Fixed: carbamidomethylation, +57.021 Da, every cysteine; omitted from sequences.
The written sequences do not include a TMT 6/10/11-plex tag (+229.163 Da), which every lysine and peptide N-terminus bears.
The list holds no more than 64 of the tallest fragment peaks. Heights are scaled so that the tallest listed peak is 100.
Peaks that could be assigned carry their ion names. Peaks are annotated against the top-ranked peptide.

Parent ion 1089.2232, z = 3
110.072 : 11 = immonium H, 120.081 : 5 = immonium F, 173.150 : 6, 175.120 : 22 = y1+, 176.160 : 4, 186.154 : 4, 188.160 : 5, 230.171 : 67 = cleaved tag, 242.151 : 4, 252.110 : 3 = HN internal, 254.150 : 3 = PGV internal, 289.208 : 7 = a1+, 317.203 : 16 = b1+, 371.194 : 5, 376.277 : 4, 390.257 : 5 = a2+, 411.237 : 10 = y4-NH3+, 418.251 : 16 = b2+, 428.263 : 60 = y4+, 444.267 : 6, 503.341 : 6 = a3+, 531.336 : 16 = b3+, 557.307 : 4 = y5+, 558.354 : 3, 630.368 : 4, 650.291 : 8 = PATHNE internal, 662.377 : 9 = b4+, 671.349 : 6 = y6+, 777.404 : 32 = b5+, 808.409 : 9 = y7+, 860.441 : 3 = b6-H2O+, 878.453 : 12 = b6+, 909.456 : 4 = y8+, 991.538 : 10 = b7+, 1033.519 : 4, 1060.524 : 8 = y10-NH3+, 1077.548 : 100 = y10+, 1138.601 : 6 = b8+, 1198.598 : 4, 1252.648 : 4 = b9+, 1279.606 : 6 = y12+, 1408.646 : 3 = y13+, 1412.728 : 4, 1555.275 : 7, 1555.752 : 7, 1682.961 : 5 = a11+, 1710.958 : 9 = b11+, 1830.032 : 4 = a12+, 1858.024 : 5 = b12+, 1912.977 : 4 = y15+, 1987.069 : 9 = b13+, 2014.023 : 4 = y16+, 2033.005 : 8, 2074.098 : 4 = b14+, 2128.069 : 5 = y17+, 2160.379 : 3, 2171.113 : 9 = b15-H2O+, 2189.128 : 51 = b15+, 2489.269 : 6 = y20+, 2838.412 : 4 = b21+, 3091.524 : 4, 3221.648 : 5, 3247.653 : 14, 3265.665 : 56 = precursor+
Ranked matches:
#1 STLMDTLFNTKFESDPATHNEPGVR | 0.99
Modifications: only the fixed ones
Molecular formula: C137[13C]8H227N35[15N]2O46S
Explained intensity: 86%
Cleavages seen: 21 of 24
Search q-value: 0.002
From protein: Septin-11 (SEPTIN11, Q9NVA2)
Location: 55-79
Stretches of unproven order: P16-A17, P22-V24

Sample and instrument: Sample source (organism): Homo sapiens. The sample: strain: iPSC line with NKX2-1 GFP and SFTPC tdTomato reporters; material: iPSC-derived alveolar epithelial type 2 cells; genotype: doxycycline-inducible KRAS G12D in AAVS1; extract: whole proteome; tmt mix: doxycycline vs vehicle. Enzymatic digestion was performed using trypsin. Acquisition instrument: Q Exactive HF-X. Fragment m/z values are singly charged equivalents where a charge could be assigned, and as recorded otherwise.